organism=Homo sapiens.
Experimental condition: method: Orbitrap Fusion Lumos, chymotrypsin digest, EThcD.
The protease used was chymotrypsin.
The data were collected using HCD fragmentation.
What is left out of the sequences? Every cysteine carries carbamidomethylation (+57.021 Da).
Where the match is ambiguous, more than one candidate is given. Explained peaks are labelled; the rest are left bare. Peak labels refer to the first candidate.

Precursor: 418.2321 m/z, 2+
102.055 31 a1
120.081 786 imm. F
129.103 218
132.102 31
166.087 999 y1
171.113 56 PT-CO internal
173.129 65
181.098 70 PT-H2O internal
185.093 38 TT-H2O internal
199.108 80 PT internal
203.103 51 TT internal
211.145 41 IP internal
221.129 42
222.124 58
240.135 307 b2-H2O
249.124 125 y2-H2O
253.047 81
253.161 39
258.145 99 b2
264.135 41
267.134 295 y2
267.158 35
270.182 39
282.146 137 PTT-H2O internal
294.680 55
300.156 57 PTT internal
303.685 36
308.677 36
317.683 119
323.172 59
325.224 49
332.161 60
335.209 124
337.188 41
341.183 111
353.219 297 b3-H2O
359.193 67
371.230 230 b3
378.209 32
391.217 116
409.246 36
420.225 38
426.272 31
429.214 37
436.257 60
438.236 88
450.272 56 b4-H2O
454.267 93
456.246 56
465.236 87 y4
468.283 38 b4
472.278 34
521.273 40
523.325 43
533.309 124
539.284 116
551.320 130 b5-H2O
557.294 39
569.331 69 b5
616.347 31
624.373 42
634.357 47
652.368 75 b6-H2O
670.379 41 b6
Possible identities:
* EKIPTTF [very strong]
Elemental formula: C39H62N8O12; Monoisotopic mass: 834.4487 Da; Explained intensity: 63%; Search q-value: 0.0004; Source protein: Apolipoprotein D (APOD, P05090); Protein positions: 50-56; Species: Homo sapiens